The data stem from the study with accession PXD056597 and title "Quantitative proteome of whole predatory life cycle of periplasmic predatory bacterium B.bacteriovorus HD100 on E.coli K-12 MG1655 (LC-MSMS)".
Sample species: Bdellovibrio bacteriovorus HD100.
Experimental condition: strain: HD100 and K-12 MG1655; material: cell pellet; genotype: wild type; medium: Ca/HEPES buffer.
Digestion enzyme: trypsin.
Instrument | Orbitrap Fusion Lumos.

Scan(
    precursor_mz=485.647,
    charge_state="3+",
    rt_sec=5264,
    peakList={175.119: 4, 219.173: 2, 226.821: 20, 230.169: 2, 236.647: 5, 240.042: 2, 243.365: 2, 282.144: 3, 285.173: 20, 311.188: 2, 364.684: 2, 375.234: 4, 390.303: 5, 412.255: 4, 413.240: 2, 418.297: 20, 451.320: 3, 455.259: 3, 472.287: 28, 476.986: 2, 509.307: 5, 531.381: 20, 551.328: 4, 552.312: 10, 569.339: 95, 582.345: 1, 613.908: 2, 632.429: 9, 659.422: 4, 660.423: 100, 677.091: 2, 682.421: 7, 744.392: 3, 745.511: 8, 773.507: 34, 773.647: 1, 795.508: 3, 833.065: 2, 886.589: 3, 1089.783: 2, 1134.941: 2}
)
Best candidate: (tmtpro)-LLEIIPPSIR
How sure: 99%
Modifications: a TMTpro tag on the N-terminus; Molecular formula: C62[13C]7H120N14[15N]2O17; Theoretical neutral mass: 1453.9193 Da; Intensity explained: 85%; Protein match: Protein BatD (batD, Q6MJI6); Protein's organism: Bdellovibrio bacteriovorus; Stretches of unproven order: S8-I9
Peak assignments: y1 (175.119), y4++ (236.647), internal PPS (282.144), y5++ (285.173), y3 (375.234), a1 (390.303), b1 (418.297), y4-NH3 (455.259), y4 (472.287), b2 (531.381), y5-H2O (551.328), y5-NH3 (552.312), y5 (569.339), a3 (632.429), b3 (660.423), y6 (682.421), a4 (745.511), b4 (773.507), y7 (795.508), b5 (886.589)